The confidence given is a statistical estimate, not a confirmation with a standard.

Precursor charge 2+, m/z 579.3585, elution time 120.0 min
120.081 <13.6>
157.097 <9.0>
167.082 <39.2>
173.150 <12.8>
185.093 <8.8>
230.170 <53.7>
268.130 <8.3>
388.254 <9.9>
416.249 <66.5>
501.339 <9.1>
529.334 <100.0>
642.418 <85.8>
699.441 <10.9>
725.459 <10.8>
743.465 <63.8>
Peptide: [TMT6plex]-WILTPSVL
Match probability: 0.85
Could also be: [TMT6plex]-WILTPSVI, probability 0.10
I/L variants: identical fragment masses.
Mods: a TMT 6/10/11-plex tag on the N-terminus
Elemental formula: C54[13C]4H93N10[15N]O13
Mass error: -3.0 ppm
Explained intensity: 91%
Bond coverage: 4 of 7
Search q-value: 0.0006
Observed mass: 1156.702 Da
Specificity: one end was not made by the enzyme
Order not shown by the fragments: P5-L8
Marked peaks (top candidate):
529.334  b2
642.418  b3
416.249  b1
743.465  b4
230.170  intact tag
167.082  internal-PS-H2O
725.459  b4-H2O
388.254  a1
501.339  a2
157.097  internal-PS-CO
185.093  internal-PS

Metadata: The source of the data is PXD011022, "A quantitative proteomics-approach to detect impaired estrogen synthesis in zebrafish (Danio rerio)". Taxon: Danio rerio. Sample conditions: material: liver; time: 21 days exposure. The peptides come from proteins digested with trypsin. The experiment used Q Exactive as its mass spectrometer.